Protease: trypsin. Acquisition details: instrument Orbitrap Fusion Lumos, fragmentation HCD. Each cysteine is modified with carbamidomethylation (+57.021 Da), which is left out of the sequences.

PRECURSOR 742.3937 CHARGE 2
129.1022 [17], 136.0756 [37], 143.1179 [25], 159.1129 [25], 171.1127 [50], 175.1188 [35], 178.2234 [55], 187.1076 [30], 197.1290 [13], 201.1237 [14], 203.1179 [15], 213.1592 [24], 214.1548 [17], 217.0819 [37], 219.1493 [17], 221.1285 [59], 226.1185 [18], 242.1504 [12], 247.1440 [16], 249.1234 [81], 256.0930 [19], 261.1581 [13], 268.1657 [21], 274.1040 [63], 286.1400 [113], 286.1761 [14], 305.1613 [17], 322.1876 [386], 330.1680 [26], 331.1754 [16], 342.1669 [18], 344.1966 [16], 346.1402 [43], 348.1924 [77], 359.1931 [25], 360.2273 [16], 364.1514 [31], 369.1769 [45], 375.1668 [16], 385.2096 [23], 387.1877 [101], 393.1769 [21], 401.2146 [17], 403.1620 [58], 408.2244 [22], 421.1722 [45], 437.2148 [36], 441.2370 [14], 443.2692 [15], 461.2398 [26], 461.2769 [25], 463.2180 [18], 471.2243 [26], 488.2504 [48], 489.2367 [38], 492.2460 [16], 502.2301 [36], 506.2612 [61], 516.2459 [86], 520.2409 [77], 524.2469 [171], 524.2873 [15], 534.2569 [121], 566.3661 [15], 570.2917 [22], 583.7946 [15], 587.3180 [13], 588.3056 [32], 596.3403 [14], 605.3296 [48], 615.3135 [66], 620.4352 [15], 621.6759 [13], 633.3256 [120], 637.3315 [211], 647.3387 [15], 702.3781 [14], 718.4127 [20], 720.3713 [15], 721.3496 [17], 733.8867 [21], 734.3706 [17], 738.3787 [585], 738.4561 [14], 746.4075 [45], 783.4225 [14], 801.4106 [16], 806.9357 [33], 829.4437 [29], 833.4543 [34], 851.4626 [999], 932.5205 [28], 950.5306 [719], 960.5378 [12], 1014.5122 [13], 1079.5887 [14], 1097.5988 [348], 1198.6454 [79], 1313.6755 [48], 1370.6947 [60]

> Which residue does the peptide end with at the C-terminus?
Arginine (R)

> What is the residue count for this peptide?
It has 13 residues.

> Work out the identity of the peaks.
175.1188 = y1 | 322.1876 = y2 | 437.2148 = y3 | 524.2469 = y4 | 637.3315 = y5 | 738.3787 = y6 | 851.4626 = y7 | 950.5306 = y8 | 1097.5988 = y9 | 1198.6454 = y10 | 1313.6755 = y11 | 1370.6947 = y12 | 171.1127 = b2 | 286.1400 = b3 | 387.1877 = b4 | 534.2569 = b5 | 633.3256 = b6 | 746.4075 = b7 | 960.5378 = b9 | 305.1613 = y2-NH3 | 720.3713 = y6-H2O | 721.3496 = y6-NH3 | 833.4543 = y7-H2O | 932.5205 = y8-H2O | 1079.5887 = y9-H2O | 369.1769 = b4-H2O | 516.2459 = b5-H2O | 615.3135 = b6-H2O | 829.4437 = b8-H2O | 143.1179 = a2 | 359.1931 = a4 | 506.2612 = a5 | 605.3296 = a6 | 718.4127 = a7 | 733.8867 = prec-NH3++ | 201.1237 = LS internal | 213.1592 = VL internal | 217.0819 = DT internal | 219.1493 = FV-CO internal | 221.1285 = TF-CO internal | 247.1440 = FV internal | 249.1234 = TF internal | 256.0930 = GDT-H2O internal | 274.1040 = GDT internal | 346.1402 = DTF-H2O internal | 348.1924 = TFV internal | 360.2273 = FVL internal | 364.1514 = DTF internal | 421.1722 = GDTF internal | 461.2769 = TFVL internal | 463.2180 = DTFV internal

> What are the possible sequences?
LGDTFVLTLSDFR (confident)

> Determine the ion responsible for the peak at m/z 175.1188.
m/z 175.1188: y1, the last residue (R), charge 1+.

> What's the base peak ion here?
What appears at m/z 851.4626 is y7, namely the last 7 residues (LTLSDFR), charge 1+.

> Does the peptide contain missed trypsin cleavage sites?
No missed sites.